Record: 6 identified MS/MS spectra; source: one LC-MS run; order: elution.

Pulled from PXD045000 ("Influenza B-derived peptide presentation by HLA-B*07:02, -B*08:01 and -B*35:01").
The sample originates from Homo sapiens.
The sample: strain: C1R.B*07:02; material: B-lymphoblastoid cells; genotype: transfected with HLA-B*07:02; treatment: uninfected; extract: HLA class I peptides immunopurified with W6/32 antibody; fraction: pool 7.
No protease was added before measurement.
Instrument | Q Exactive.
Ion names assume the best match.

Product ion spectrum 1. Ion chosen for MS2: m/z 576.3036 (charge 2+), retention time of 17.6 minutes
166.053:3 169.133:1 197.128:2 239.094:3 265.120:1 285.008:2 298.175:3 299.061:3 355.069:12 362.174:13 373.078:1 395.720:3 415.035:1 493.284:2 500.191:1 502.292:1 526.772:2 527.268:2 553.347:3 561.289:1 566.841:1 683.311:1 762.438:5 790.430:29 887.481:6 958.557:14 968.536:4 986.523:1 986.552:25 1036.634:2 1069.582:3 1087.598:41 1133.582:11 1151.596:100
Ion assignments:
  166.053 y1
  265.120 y2
  298.175 y3-CH4SO
  362.174 y3
  395.720 b7++
  683.311 y6
  762.438 a7
  790.430 b7
  887.481 b8
  958.557 a9
  968.536 b9-H2O
  986.552 b9
  1151.596 precursor
Leading candidate: SPRKPSHPVM(ox)
Confidence in the match: fairly high
Precursor mass error: +0.8 ppm | Explained intensity: 68% | Organism: Homo sapiens | Order not shown by the fragments: S1-K4, P5-H7

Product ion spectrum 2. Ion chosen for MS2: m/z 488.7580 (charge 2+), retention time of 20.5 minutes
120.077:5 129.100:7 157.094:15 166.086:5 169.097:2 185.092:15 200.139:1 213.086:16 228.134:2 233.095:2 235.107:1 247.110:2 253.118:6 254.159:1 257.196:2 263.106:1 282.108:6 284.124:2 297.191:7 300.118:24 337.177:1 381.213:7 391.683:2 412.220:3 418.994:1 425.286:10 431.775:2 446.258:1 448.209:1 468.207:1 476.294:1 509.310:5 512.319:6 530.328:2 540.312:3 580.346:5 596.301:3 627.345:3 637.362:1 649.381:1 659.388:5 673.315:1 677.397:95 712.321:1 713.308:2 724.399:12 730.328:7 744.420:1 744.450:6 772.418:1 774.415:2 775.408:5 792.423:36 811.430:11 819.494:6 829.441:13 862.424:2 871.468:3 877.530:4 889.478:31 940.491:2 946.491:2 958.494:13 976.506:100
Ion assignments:
  157.094 a2
  166.086 y1
  169.097 PA internal
  185.092 b2
  200.139 AK internal
  213.086 PD internal
  235.107 y2-H2O
  253.118 y2
  257.196 KK internal
  282.108 b3-H2O
  284.124 DPA internal
  297.191 PAK internal
  300.118 b3
  381.213 y3
  412.220 DPAK internal
  425.286 PAKK internal
  468.207 b5
  509.310 y4
  512.319 PAKKS internal
  580.346 y5
  596.301 b6
  637.362 PDPAKK internal
  659.388 y6-H2O
  677.397 y6
  724.399 b7
  774.415 y7-H2O
  792.423 y7
  811.430 b8
  871.468 y8-H2O
  889.478 y8
  976.506 precursor
Leading candidate: SPDPAKKSF
Confidence in the match: high
Precursor mass error: -1.1 ppm | Explained intensity: 80% | Organism: Homo sapiens | Order not shown by the fragments: none

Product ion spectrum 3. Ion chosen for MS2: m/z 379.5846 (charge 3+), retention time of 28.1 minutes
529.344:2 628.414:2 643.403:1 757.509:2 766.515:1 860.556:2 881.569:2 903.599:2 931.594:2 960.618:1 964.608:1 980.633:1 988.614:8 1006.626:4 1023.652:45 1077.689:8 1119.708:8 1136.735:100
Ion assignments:
  529.344 y5
  628.414 y6
  860.556 b7-NH3
  881.569 y8
  931.594 b8-NH3
  980.633 y9
  988.614 b9-NH3
  1136.735 precursor
Leading candidate: RVPRVLRAGL
Confidence in the match: fairly high
Precursor mass error: +1.6 ppm | Explained intensity: 62% | Organism: Homo sapiens | Order not shown by the fragments: P3-R4, L6-L10

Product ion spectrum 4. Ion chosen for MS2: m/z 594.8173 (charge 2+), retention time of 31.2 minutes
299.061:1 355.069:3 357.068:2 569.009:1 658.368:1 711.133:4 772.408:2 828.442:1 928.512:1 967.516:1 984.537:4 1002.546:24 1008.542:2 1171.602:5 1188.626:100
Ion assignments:
  658.368 y5
  772.408 y6
  828.442 b7
  928.512 y7
  967.516 b8-NH3
  984.537 b8
  1008.542 y8-NH3
  1188.626 precursor
Leading candidate: YPRNPTVRW
Confidence in the match: fairly high
Precursor mass error: +0.1 ppm | Explained intensity: 74% | Organism: Homo sapiens | Order not shown by the fragments: Y1-P2, P5-V7

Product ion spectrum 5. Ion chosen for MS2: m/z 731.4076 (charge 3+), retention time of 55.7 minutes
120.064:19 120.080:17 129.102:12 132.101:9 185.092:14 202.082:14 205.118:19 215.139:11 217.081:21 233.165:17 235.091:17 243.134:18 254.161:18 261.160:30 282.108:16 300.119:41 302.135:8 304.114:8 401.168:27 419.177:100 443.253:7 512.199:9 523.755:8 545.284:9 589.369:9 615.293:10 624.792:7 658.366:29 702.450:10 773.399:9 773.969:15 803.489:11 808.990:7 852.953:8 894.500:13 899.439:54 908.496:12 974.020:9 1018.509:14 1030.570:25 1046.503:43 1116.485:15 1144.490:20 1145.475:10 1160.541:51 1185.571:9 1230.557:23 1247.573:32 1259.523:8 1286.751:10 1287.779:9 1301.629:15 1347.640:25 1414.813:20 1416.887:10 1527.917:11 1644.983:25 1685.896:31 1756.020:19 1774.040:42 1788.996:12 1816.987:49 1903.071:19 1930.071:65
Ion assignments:
  120.064 y1
  120.080 immonium F
  217.081 y2-H2O
  233.165 a2
  235.091 y2
  261.160 b2
  282.108 PSD-H2O internal
  300.119 PSD internal
  304.114 y3-H2O
  401.168 y4-H2O
  419.177 y4
  589.369 b5
  702.450 b6
  803.489 b7
  852.953 y16++
  908.496 y17-NH3++
  1286.751 b12-NH3
  1416.887 b13
  1527.917 b14-H2O
  1644.983 b15
  1756.020 b16-H2O
  1774.040 b16
Leading candidate: IFVKTLTGKTITLEVEPSDT
Confidence in the match: high
Precursor mass error: +1.0 ppm | Explained intensity: 37% | Order not shown by the fragments: I1-F2, V3-K4, G8-L13, E14-V15, P17-S18

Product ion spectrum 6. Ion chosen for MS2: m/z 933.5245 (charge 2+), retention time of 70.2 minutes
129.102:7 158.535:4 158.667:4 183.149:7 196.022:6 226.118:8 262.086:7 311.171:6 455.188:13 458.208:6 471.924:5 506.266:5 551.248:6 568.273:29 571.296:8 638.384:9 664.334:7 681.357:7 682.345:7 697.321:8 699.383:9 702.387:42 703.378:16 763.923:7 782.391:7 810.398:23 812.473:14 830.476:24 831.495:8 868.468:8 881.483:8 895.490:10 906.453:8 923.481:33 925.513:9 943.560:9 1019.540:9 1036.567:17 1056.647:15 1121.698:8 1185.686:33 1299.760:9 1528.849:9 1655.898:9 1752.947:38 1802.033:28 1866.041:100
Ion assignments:
  183.149 a2
  226.118 PQ internal
  262.086 NM(ox) internal
  311.171 PVN internal
  455.188 PQND internal
  458.208 PVNM(ox) internal
  506.266 y4
  551.248 b5-NH3
  568.273 b5
  638.384 y6-CH4SO
  664.334 b6-NH3
  681.357 b6
  702.387 y6
  810.398 b7
  830.476 y7
  868.468 y15-NH3++
  895.490 a8
  906.453 b8-NH3
  923.481 b8
  943.560 y8
  1019.540 b9-NH3
  1036.567 b9
  1056.647 y9
  1121.698 y10-CH4SO
  1185.686 y10
  1655.898 y14
  1752.947 y15
  1866.041 precursor
Leading candidate: LPQNDIEILKPVNM(ox)LL
Confidence in the match: high
Precursor mass error: +0.7 ppm | Explained intensity: 74% | Organism: Homo sapiens | Order not shown by the fragments: Q3-D5, P11-V12, N13-L16